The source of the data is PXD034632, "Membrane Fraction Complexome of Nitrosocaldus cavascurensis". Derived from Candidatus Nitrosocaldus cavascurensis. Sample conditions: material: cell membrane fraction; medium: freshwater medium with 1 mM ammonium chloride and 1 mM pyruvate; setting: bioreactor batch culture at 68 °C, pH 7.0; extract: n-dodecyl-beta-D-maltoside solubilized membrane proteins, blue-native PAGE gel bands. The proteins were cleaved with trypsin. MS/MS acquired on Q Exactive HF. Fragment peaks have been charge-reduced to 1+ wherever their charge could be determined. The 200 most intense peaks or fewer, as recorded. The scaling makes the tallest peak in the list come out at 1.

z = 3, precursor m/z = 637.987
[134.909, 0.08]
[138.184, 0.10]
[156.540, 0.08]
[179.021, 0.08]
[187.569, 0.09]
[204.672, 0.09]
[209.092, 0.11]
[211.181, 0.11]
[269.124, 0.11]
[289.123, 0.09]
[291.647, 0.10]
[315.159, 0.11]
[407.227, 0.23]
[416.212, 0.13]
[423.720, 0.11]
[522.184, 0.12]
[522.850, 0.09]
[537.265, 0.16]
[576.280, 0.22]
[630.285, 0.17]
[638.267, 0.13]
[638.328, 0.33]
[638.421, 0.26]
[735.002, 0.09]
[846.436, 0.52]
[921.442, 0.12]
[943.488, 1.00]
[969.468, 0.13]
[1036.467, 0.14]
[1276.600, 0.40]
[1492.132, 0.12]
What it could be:
- EPPGNVFDIPPGGEVPYK (about even, 60%)
- another sequence or form (about even, 40%)
Interpreted peaks: {"943.488": "y9", "846.436": "y8", "407.227": "y3", "576.280": "b6-H2O", "630.285": "internal-PGNVFD", "537.265": "internal-PPGGEV", "969.468": "b9", "269.124": "internal-PGN", "209.092": "b2-H2O", "423.720": "y8++"}